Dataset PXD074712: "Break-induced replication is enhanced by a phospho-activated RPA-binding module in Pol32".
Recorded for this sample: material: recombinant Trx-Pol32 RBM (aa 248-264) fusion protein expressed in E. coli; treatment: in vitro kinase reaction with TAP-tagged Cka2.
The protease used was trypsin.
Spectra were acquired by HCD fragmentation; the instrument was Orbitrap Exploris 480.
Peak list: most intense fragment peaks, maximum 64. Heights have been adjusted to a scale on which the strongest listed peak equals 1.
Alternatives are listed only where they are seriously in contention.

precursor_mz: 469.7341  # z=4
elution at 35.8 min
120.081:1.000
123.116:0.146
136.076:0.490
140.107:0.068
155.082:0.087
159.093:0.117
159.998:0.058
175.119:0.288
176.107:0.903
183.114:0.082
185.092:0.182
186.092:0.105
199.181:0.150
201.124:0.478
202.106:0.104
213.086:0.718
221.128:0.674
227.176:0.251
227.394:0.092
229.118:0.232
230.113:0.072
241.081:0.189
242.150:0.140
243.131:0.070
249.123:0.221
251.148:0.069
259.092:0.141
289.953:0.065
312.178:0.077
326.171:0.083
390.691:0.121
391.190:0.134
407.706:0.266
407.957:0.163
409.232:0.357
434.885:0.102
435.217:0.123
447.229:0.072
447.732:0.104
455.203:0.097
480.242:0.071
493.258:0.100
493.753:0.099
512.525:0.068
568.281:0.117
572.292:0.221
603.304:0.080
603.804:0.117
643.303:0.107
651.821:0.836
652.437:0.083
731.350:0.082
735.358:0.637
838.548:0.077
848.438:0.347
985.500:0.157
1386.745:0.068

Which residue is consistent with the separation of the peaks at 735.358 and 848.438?
That is a gap of 113.080, so it matches leucine or isoleucine (L/I) (residue mass 113.084).

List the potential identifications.
1) FTPDLPGYHLYYPHR (almost certain, 99%)

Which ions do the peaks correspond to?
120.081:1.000 imm(F)
123.116:0.146 ?
136.076:0.490 imm(Y)
140.107:0.068 ?
155.082:0.087 int PG
159.093:0.117 ?
159.998:0.058 ?
175.119:0.288 y1
176.107:0.903 ?
183.114:0.082 ?
185.092:0.182 int PD-CO
186.092:0.105 ?
199.181:0.150 ?
201.124:0.478 int DL-CO
202.106:0.104 ?
213.086:0.718 int PD
221.128:0.674 a2
227.176:0.251 ?
227.394:0.092 ?
229.118:0.232 int DL
230.113:0.072 ?
241.081:0.189 ?
242.150:0.140 ?
243.131:0.070 ?
249.123:0.221 b2
251.148:0.069 int HL
259.092:0.141 ?
289.953:0.065 ?
312.178:0.077 y2
326.171:0.083 int PDL
390.691:0.121 ?
391.190:0.134 ?
407.706:0.266 y13++++
407.957:0.163 y13++++ isotope
409.232:0.357 y3
434.885:0.102 y10+++
435.217:0.123 y10+++ isotope
447.229:0.072 ?
447.732:0.104 ?
455.203:0.097 int PGYH
480.242:0.071 int PDLPG
493.258:0.100 y7++
493.753:0.099 ?
512.525:0.068 ?
568.281:0.117 ?
572.292:0.221 y4
603.304:0.080 y9++
603.804:0.117 y9++ isotope
643.303:0.107 y10-NH3++
651.821:0.836 y10++
652.437:0.083 ?
731.350:0.082 int PGYHLY
735.358:0.637 y5
838.548:0.077 ?
848.438:0.347 y6
985.500:0.157 y7
1386.745:0.068 ?